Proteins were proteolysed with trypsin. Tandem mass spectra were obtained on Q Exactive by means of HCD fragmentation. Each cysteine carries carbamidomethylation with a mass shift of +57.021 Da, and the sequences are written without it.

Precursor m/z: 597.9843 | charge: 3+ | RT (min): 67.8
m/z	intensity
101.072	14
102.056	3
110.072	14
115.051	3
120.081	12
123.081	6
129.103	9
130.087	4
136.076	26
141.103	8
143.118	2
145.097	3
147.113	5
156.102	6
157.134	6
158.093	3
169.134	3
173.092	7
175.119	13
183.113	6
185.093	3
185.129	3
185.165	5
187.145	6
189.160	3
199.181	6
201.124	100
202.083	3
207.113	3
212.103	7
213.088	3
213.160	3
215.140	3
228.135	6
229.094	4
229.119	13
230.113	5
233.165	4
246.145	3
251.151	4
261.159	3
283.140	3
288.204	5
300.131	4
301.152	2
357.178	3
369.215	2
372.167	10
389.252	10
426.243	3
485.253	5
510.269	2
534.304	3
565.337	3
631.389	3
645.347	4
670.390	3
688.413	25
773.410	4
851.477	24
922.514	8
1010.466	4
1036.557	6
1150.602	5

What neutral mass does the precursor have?
Subtract 1.00728 from the m/z and multiply the result by 3: 1790.931 Da.

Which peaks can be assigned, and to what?
175.12 y1 | 288.20 y2 | 389.25 y3 | 631.39 y4 | 688.41 y5 | 851.48 y6 | 426.24 y6++ | 922.51 y7 | 1036.56 y8 | 1150.60 y9 | 229.12 b2 | 357.18 b3 | 158.09 y1-NH3 | 510.27 y8-NH3++ | 773.41 y13-H2O++ | 201.12 a2 | 145.10 TA-CO internal | 157.13 AL-CO internal | 173.09 TA internal | 185.13 AL internal | 187.15 TL-CO internal | 212.10 QT-H2O internal | 215.14 TL internal | 228.14 LN internal | 229.09 NN internal | 230.11 QT internal | 283.14 QTA-H2O internal | 300.13 NNA internal | 301.15 QTA internal | 101.07 imm Q | 136.08 imm Y

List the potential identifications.
DIQTALNNAYGK(gg)TLR - firm

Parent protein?
Putative protein PLEKHA9 (PLEKHA8P1, O95397), residues 312 to 326 (other genes whose proteins hold it: 1).

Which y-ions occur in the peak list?
y1, y2, y3, y4, y5, y6, y7, y8 and y9.

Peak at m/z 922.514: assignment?
m/z 922.514 = y7; the last 7 residues (AYGKTLR), charge 1+.

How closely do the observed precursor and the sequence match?
The calculated m/z comes out at 597.9831, for an error of +2.0 ppm.